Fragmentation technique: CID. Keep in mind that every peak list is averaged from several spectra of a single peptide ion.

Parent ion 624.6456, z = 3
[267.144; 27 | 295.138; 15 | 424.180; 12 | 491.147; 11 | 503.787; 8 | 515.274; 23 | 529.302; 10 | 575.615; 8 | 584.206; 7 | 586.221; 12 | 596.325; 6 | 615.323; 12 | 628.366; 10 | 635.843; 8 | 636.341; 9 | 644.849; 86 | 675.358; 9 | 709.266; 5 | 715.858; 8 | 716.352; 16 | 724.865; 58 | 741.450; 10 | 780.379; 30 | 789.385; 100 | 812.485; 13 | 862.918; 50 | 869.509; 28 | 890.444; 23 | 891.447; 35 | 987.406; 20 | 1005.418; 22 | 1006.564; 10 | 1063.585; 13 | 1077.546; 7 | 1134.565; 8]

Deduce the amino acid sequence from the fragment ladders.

The precursor sits at m/z 624.6456 with charge 3+, so the neutral mass is 1870.915 Da.

y ladder, read from the C-terminal end, beginning with water plus a proton (19.018):
y? 529.302: +510.284 = a gap of unknown composition
y? 628.366: +99.064 = V
y? 741.450: +113.084 = L/I
y? 812.485: +71.035 = A
y? 869.509: +57.024 = G
y? 1006.564: +137.055 = H
y? 1063.585: +57.021 = G
Subtracting the last y ion from MH+: 808.34 = a gap of unknown composition

Stepping through the b ions from the N-terminus, beginning from a proton (1.007):
b2 295.138: +294.131 = a mass that would fit F + F
b3 424.180: +129.042 = E
b? 584.206: +160.026 = a gap that could be C + G

Between the cleavages of b 584.206 and y 1063.585, by the precursor mass: 225.14 = a gap that could be K + P

What the steps support is [294.131 Da]E[160.026 Da][225.14 Da]GHGALV[510.284 Da]; they leave the rest open. Any L could be I.

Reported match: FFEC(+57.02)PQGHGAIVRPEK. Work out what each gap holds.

FF accounts for the 294.131 gap (calc. 294.137).
C(+57.02) accounts for the 160.026 gap (calc. 160.031).
PQ accounts for the 225.14 gap (calc. 225.111).
RPEK accounts for the 510.284 gap (calc. 510.291).
Peptide mass: 1870.915 Da (calculated).

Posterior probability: 0.99
Peak annotations: y14++ (789.385) | y12++ (644.849) | y13++ (724.865) | y15++ (862.918) | y14-H2O++ (780.379) | y8 (869.509) | a2 (267.144) | y13-NH3++ (716.352) | b2 (295.138) | y7 (812.485) | y10 (1063.585) | b3 (424.180) | y5 (628.366) | y9 (1006.564) | y6 (741.450) | y4 (529.302) | y12-NH3++ (636.341) | y13-H2O++ (715.858) | y15+++ (575.615) | y12-H2O++ (635.843) | y9++ (503.787) | b4 (584.206) | y11++ (596.325)